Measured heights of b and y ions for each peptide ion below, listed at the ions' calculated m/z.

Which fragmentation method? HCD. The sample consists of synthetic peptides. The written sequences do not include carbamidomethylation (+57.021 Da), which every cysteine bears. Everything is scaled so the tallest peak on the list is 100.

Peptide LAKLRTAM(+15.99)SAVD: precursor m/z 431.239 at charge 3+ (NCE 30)
<pre>
(134.045 : 100) = y1+
(185.128 : 23) = b2+
(233.113 : 14) = y2+
(451.268 : 24) = b8++
(490.247 : 6) = y9++
(494.784 : 51) = b9++
(530.303 : 34) = b10++
(579.837 : 5) = b11++
(988.561 : 3) = b9+
(1059.598 : 10) = b10+
</pre>

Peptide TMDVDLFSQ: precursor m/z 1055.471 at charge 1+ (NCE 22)
<pre>
(147.076 : 3) = y1+
(233.095 : 2) = b2+
(234.108 : 11) = y2+
(348.122 : 6) = b3+
(381.177 : 14) = y3+
(447.191 : 7) = b4+
(494.261 : 18) = y4+
(562.218 : 23) = b5+
(609.288 : 18) = y5+
(675.302 : 75) = b6+
(708.356 : 6) = y6+
(822.370 : 100) = b7+
(823.383 : 9) = y7+
(909.402 : 47) = b8+
(954.424 : 1) = y8+
</pre>

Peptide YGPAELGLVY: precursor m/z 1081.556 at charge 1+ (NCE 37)
<pre>
(182.081 : 12) = y1+
(221.092 : 34) = b2+
(281.150 : 24) = y2+
(318.145 : 100) = b3+
(389.182 : 61) = b4+
(518.225 : 56) = b5+
(631.309 : 11) = b6+
(688.330 : 24) = b7+
(801.414 : 7) = b8+
</pre>

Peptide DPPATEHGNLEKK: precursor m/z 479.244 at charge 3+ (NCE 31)
<pre>
(147.113 : 6) = y1+
(213.087 : 13) = b2+
(275.208 : 8) = y2+
(310.140 : 1) = b3+
(381.177 : 1) = b4+
(404.250 : 1) = y3+
(413.233 : 3) = y7++
(477.754 : 1) = y8++
(517.334 : 1) = y4+
(528.278 : 10) = y9++
(563.796 : 13) = y10++
(612.323 : 100) = y11++
(631.377 : 1) = y5+
(660.849 : 2) = y12++
(688.399 : 7) = y6+
(825.458 : 6) = y7+
(954.500 : 2) = y8+
(1055.548 : 3) = y9+
(1126.585 : 1) = y10+
</pre>

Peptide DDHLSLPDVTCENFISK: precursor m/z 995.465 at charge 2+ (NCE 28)
<pre>
(147.113 : 3) = y1+
(234.145 : 10) = y2+
(347.229 : 3) = y3+
(368.120 : 46) = b3+
(481.204 : 39) = b4+
(494.297 : 3) = y4+
(568.236 : 31) = b5+
(608.340 : 4) = y5+
(681.320 : 34) = b6+
(737.383 : 1) = y6+
(748.820 : 1) = b13++
(778.373 : 1) = b7+
(822.354 : 8) = b14++
(880.438 : 15) = y15++
(893.400 : 4) = b8+
(897.413 : 6) = y7+
(937.951 : 3) = y16++
(992.468 : 6) = b9+
(998.461 : 10) = y8+
(1093.516 : 2) = b10+
(1097.530 : 8) = y9+
(1212.557 : 3) = y10+
(1309.609 : 100) = y11+
(1382.589 : 1) = b12+
(1422.693 : 13) = y12+
(1509.725 : 28) = y13+
(1622.809 : 4) = y14+
</pre>

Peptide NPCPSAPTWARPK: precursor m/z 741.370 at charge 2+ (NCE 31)
<pre>
(147.113 : 9) = y1+
(212.103 : 9) = b2+
(244.166 : 6) = y2+
(372.134 : 40) = b3+
(471.304 : 4) = y4+
(555.806 : 11) = y10++
(635.822 : 23) = y11++
(684.348 : 26) = y12++
(855.484 : 42) = y7+
(926.521 : 9) = y8+
(1013.553 : 9) = y9+
(1110.605 : 100) = y10+
(1270.636 : 10) = y11+
</pre>

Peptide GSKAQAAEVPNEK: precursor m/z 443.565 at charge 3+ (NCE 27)
<pre>
(147.113 : 4) = y1+
(236.629 : 2) = b5++
(244.129 : 15) = y4++
(272.148 : 5) = b6++
(276.155 : 5) = y2+
(293.663 : 8) = y5++
(307.666 : 3) = b7++
(358.185 : 2) = y6++
(372.188 : 2) = b8++
(390.198 : 6) = y3+
(472.251 : 11) = b5+
(487.251 : 100) = y4+
(527.270 : 2) = b11++
(543.289 : 30) = b6+
(586.320 : 22) = y5+
(591.791 : 1) = b12++
(592.817 : 3) = y11++
(614.326 : 10) = b7+
(715.362 : 29) = y6+
(743.368 : 27) = b8+
(786.399 : 7) = y7+
(842.437 : 2) = b9+
(857.436 : 2) = y8+
</pre>

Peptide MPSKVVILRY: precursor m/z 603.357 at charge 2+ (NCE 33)
<pre>
(182.081 : 7) = y1+
(229.101 : 16) = b2+
(316.133 : 16) = b3+
(338.182 : 45) = y2+
(444.228 : 15) = b4+
(445.795 : 19) = y7++
(451.266 : 8) = y3+
(489.311 : 10) = y8++
(512.820 : 7) = b9++
(537.837 : 85) = y9++
(543.296 : 13) = b5+
(564.350 : 30) = y4+
(642.364 : 9) = b6+
(663.419 : 100) = y5+
(762.487 : 88) = y6+
(890.582 : 29) = y7+
(977.614 : 72) = y8+
(1074.667 : 40) = y9+
</pre>

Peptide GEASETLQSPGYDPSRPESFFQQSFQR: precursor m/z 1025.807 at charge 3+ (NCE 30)
<pre>
(175.119 : 3) = y1+
(187.071 : 12) = b2+
(258.108 : 8) = b3+
(345.140 : 4) = b4+
(450.246 : 1) = y3+
(474.183 : 3) = b5+
(537.278 : 2) = y4+
(575.231 : 4) = b6+
(665.337 : 1) = y5+
(688.315 : 6) = b7+
(700.833 : 1) = y11++
(778.884 : 2) = y12++
(793.395 : 1) = y6+
(816.373 : 4) = b8+
(870.926 : 100) = y14++
(903.405 : 6) = b9+
(928.440 : 9) = y15++
(1000.458 : 1) = b10+
(1009.971 : 2) = y16++
(1038.482 : 7) = y17++
(1087.009 : 87) = y18++
(1130.525 : 73) = y19++
(1174.564 : 4) = y9+
(1194.554 : 38) = y20++
(1220.543 : 1) = b12+
(1251.096 : 21) = y21++
(1301.620 : 21) = y22++
(1366.141 : 6) = y23++
(1400.659 : 4) = y11+
(1445.176 : 2) = y25++
</pre>

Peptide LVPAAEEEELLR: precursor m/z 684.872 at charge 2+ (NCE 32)
<pre>
(175.119 : 9) = y1+
(213.160 : 8) = b2+
(288.203 : 4) = y2+
(310.213 : 1) = b3+
(401.287 : 5) = y3+
(452.287 : 1) = b5+
(494.751 : 1) = y8++
(530.330 : 6) = y4+
(578.796 : 100) = y10++
(628.330 : 1) = y11++
(659.372 : 11) = y5+
(788.415 : 18) = y6+
(917.457 : 19) = y7+
(988.495 : 48) = y8+
(1059.532 : 29) = y9+
(1156.584 : 32) = y10+
</pre>

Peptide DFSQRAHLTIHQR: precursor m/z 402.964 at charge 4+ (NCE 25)
<pre>
(175.119 : 3) = y1+
(220.622 : 4) = y3++
(263.103 : 4) = b2+
(277.164 : 1) = y4++
(302.175 : 1) = y7+++
(303.178 : 7) = y2+
(317.651 : 1) = b5++
(325.854 : 1) = y8+++
(327.688 : 3) = y5++
(350.135 : 1) = b3+
(377.888 : 2) = y9+++
(384.230 : 7) = y6++
(420.574 : 11) = y10+++
(421.699 : 1) = b7++
(436.227 : 1) = b11+++
(440.236 : 11) = y3+
(449.585 : 100) = y11+++
(452.759 : 2) = y7++
(478.241 : 1) = b8++
(488.278 : 1) = y8++
(498.608 : 8) = y12+++
(528.765 : 2) = b9++
(553.320 : 7) = y4+
(566.328 : 1) = y9++
(585.307 : 1) = b10++
(630.358 : 1) = y10++
(634.294 : 1) = b5+
(654.368 : 12) = y5+
(673.874 : 1) = y11++
(705.331 : 1) = b6+
(767.452 : 3) = y6+
</pre>

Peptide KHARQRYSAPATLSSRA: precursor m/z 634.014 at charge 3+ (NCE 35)
<pre>
(246.156 : 1) = y2+
(266.161 : 1) = b2+
(333.188 : 1) = y3+
(389.233 : 1) = b6++
(401.725 : 1) = y8++
(420.220 : 1) = y4+
(470.765 : 1) = b7++
(493.299 : 1) = b4+
(514.281 : 1) = b8++
(533.304 : 1) = y5+
(549.799 : 1) = b9++
(562.291 : 1) = y11++
(598.326 : 1) = b10++
(633.844 : 6) = b11++
(634.352 : 100) = y6+
(684.368 : 1) = b12++
(704.371 : 1) = y13++
(705.389 : 1) = y7+
(740.910 : 1) = b13++
(784.426 : 1) = b14++
(802.442 : 2) = y8+
(817.940 : 1) = y15++
(827.942 : 1) = b15++
(873.479 : 1) = y9+
(886.469 : 1) = y16++
(1123.574 : 1) = y11+
</pre>

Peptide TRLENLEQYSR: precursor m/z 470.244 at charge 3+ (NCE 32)
<pre>
(175.119 : 15) = y1+
(186.124 : 1) = b3++
(213.111 : 1) = y3++
(250.645 : 2) = b4++
(258.156 : 7) = b2+
(262.151 : 20) = y2+
(277.140 : 1) = y4++
(307.666 : 4) = b5++
(364.208 : 4) = b6++
(371.240 : 5) = b3+
(398.203 : 1) = y6++
(425.214 : 45) = y3+
(428.730 : 1) = b7++
(500.283 : 25) = b4+
(553.273 : 90) = y4+
(614.326 : 100) = b5+
(654.339 : 1) = y10++
(682.315 : 34) = y5+
(727.410 : 30) = b6+
(795.400 : 2) = y6+
(856.452 : 9) = b7+
(909.442 : 1) = y7+
(984.511 : 2) = b8+
</pre>

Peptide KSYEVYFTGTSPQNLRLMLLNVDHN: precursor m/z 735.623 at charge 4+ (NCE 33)
<pre>
(133.061 : 24) = y1+
(216.134 : 3) = b2+
(270.120 : 60) = y2+
(379.198 : 4) = b3+
(385.147 : 33) = y3+
(385.690 : 3) = b6++
(459.224 : 1) = b7++
(478.237 : 2) = y8++
(484.215 : 12) = y4+
(508.240 : 15) = b4+
(509.748 : 9) = b8++
(559.635 : 37) = y14+++
(588.646 : 4) = y15+++
(588.782 : 3) = b10++
(598.258 : 28) = y5+
(607.309 : 59) = b5+
(612.830 : 4) = y10++
(641.335 : 3) = y17+++
(669.372 : 9) = y11++
(711.342 : 17) = y6+
(726.393 : 15) = y12++
(770.372 : 78) = b6+
(781.412 : 4) = b20+++
(790.422 : 15) = y13++
(824.426 : 11) = y7+
(838.949 : 100) = y14++
(882.465 : 29) = y15++
(917.440 : 32) = b7+
(932.989 : 17) = y16++
(936.468 : 3) = b16++
(936.478 : 3) = b24+++
(955.467 : 6) = y8+
(961.499 : 30) = y17++
(1012.023 : 16) = y18++
(1018.488 : 8) = b8+
(1058.530 : 4) = b18++
(1068.551 : 5) = y9+
(1075.510 : 8) = b9+
(1176.557 : 3) = b10+
</pre>